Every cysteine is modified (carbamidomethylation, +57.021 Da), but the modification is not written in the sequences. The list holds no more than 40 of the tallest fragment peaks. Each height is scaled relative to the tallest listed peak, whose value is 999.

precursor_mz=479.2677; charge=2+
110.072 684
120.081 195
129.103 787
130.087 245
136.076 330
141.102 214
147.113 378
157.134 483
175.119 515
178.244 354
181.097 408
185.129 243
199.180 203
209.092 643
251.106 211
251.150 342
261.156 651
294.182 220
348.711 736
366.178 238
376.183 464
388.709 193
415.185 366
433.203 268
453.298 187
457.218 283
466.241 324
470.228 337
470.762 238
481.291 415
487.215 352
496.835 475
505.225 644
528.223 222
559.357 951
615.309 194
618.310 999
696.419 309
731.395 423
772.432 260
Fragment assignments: 175.119 [y1 +R], 559.357 [y5], 696.419 [y6 +H], 348.711 [y6++], 470.762 [prec-NH3++], 110.072 [immonium H], 120.081 [immonium F]
Call: FNHGILTR, 90%
Modified residues: none; Elemental formula: C43H68N14O11; Monoisotopic mass: 956.5192 Da; Explained intensity: 23%; Backbone bonds with an ion: 3 of 7; Precursor neutral mass: 956.521 Da; Order taken from the database: F1-N2, G4-T7

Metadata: The sample was obtained from Moorella thermoacetica ATCC 39073. Recorded for this sample: strain: ATCC 39073. Digestion was done with trypsin. Fragmentation: HCD; instrument: Orbitrap Fusion Lumos.